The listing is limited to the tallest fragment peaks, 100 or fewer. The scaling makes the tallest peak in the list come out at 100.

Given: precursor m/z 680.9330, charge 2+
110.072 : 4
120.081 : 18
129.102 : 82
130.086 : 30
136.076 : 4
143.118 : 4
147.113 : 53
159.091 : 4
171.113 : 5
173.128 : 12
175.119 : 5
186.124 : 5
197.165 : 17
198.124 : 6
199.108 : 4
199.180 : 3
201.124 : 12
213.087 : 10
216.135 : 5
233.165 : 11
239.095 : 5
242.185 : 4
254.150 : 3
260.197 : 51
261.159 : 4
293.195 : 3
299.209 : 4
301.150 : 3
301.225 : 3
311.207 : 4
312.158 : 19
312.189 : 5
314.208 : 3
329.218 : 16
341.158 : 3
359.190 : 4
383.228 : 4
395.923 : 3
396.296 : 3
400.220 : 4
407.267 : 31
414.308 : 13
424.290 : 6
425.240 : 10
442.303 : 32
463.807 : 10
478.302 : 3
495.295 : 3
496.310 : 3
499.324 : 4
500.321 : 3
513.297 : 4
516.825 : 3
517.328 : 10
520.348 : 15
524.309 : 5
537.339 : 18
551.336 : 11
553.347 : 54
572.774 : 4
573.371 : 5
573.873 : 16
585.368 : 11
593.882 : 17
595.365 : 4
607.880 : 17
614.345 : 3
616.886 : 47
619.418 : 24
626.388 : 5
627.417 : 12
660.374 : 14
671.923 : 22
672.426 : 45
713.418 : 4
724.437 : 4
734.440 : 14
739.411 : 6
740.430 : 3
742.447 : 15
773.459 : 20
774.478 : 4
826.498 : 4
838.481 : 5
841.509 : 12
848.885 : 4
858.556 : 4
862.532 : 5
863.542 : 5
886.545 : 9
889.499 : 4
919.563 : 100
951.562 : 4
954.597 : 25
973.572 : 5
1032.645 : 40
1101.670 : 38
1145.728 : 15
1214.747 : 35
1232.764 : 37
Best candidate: KSLLGKDVLFLK
Posterior probability: 99%
PTMs: none
Formula: C65H113N15O16
Monoisotopic mass: 1359.8490 Da
Bond coverage: 11 of 11
Observed mass: 1359.851 Da
Order not shown by the fragments: none
What each peak is: y8+ (919.563) | y1-H2O+ (129.102) | y1+ (147.113) | y2+ (260.197) | y11++ (616.886) | parent-NH3++ (672.426) | y9+ (1032.645) | b10+ (1101.670) | y11+ (1232.764) | b11+ (1214.747) | b4+ (442.303) | y3+ (407.267) | y1-NH3+ (130.086) | b9+ (954.597) | y5+ (619.418) | parent-H2O++ (671.923) | Imm-F (120.081) | b11++ (607.880) | b3+ (329.218) | y10+ (1145.728) | b7+ (742.447) | y4+ (520.348) | y6+ (734.440) | a4+ (414.308) | b6+ (627.417) | int(SL) (201.124) | int(SL-CO) (173.128) | b8+ (841.509) | int(LF-CO) (233.165) | b10++ (551.336) | b2-H2O+ (198.124) | b4-H2O+ (424.290) | y7+ isotope (863.542) | y10++ (573.371) | y7+ (862.532) | b3-NH3+ (312.189) | int(GK) (186.124) | b2+ (216.135) | int(LG) (171.113) | int(LG-CO) (143.118) | int(GKDV) (400.220) | b3-H2O+ (311.207) | b2-NH3+ (199.108) | int(LF) (261.159) | b7-H2O+ (724.437) | int(LGK) (299.209) | y2-H2O+ (242.185) | b5+ (499.324) | int(GKD) (301.150) | y9++ (516.825) | a3+ (301.225) | b6++ (314.208)

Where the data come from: The analysed material came from Homo sapiens. Spectra were acquired by HCD fragmentation.